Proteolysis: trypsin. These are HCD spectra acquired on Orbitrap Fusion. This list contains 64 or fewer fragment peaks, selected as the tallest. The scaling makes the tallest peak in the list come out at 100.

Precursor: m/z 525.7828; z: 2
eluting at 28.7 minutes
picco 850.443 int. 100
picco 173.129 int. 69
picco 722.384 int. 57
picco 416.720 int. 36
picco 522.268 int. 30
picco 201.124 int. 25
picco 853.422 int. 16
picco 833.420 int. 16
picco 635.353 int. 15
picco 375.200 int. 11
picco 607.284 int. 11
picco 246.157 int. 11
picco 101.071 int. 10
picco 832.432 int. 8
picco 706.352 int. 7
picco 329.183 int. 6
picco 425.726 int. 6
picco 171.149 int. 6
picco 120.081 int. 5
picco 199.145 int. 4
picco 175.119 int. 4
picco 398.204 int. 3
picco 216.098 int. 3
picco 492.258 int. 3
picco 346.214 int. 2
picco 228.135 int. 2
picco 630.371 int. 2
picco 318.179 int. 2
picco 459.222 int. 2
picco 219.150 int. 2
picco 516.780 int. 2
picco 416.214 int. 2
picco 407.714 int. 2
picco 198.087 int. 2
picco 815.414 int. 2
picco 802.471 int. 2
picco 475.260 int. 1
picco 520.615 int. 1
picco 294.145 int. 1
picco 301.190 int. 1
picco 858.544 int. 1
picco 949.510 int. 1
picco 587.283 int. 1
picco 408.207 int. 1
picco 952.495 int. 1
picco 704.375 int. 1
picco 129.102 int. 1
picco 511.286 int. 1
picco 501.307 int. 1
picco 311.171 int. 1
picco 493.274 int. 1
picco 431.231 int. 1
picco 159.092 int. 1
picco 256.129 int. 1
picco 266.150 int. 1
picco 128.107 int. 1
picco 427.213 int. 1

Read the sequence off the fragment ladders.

Neutral mass 1049.551 Da (precursor m/z 525.7828, 2+).

y series read C-terminus first; origin at water plus a proton (19.018):
y1 175.119: +156.101 = R
y2 246.157: +71.038 = A
y3 375.200: +129.043 = E
y4 522.268: +147.068 = F
y5 635.353: +113.085 = L/I
y6 722.384: +87.031 = S
y7 850.443: +128.059 = Q
y8 949.510: +99.067 = V
What remains between the final y ion and the whole peptide (MH+)? 101.05 = T

b series | from N-terminus | start H+ (1.007):
b2 201.124: +200.117 = a gap consistent with L/I + S, or T + V
b3 329.183: +128.059 = Q
b4 416.214: +87.031 = S

TVQSLFEAR, calculated mass 1049.551 Da, is the peptide that was matched. These steps cannot tell L from I.

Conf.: 99%
Explained peaks: Q immonium = 101.071 | F immonium = 120.081 | a2 = 173.129 | y1 = 175.119 | int. QS-H2O = 198.087 | b2 = 201.124 | int. QS = 216.098 | int. VQ = 228.135 | y2 = 246.157 | a3 = 301.190 | b3-H2O = 311.171 | y5^2 = 318.179 | b3 = 329.183 | y3 = 375.200 | b4-H2O = 398.204 | b4 = 416.214 | y7-H2O^2 = 416.720 | y7^2 = 425.726 | y8^2 = 475.260 | b5-H2O = 511.286 | parent-H2O^2 = 516.780 | y4 = 522.268 | y5 = 635.353 | y6-H2O = 704.375 | y6 = 722.384 | y7-H2O = 832.432 | y7-NH3 = 833.420 | y7 = 850.443 | y8 = 949.510